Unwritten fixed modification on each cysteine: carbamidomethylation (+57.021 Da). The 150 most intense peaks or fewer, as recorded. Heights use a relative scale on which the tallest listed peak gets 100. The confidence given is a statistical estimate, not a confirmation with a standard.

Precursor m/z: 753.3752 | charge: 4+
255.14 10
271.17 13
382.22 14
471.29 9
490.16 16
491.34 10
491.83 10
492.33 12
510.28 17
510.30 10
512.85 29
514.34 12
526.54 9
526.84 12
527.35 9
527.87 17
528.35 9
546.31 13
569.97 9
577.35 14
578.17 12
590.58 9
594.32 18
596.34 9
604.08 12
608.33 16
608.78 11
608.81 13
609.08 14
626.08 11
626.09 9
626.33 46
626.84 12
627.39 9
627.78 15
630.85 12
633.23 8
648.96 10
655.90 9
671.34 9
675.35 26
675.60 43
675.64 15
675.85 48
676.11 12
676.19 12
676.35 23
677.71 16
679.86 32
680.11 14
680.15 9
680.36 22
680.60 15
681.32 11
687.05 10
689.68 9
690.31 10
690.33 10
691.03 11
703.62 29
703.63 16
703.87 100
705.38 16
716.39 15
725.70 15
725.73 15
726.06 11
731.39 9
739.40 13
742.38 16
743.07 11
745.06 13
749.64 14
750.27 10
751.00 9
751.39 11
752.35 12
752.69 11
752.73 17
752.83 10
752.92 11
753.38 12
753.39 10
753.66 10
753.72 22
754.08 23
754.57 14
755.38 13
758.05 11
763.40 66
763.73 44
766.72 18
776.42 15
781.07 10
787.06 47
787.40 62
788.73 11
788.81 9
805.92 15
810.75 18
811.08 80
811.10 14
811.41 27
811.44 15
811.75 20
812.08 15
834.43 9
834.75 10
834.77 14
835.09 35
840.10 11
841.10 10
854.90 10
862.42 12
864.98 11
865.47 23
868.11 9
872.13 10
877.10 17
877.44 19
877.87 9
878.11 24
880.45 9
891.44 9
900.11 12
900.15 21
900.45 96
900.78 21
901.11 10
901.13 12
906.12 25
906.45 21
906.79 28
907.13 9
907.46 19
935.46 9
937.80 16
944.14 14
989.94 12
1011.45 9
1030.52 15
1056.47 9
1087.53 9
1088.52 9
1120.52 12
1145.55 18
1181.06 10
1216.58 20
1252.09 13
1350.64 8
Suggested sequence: IKRAEVNGLAAQGKYEGSGEDGGAAAQSLY [0.90]
Mass error: -2.5 ppm | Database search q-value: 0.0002 | Observed mass: 3009.472 Da | Residues whose order the peaks leave open: I1-N7, G8-Q12, G13-E16, G17-D21, S28-Y30
What each peak is: y(3) 382.22, y(4) 510.28, b(12)++ 626.33, b(23)+++ 763.73, b(24)+++ 787.40, b(25)+++ 811.08, b(7) 811.41, b(16)++ 864.98, y(18)++ 880.45, b(21)++ 1087.53

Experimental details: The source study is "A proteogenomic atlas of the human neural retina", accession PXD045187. Species of origin: Homo sapiens. Sample details: material: neural retina; clinical group: healthy (no visual impairment). Protease used: chymotrypsin. MS instrument: timsTOF Pro 2. Fragment masses are of low resolution, good to about 0.5 m/z.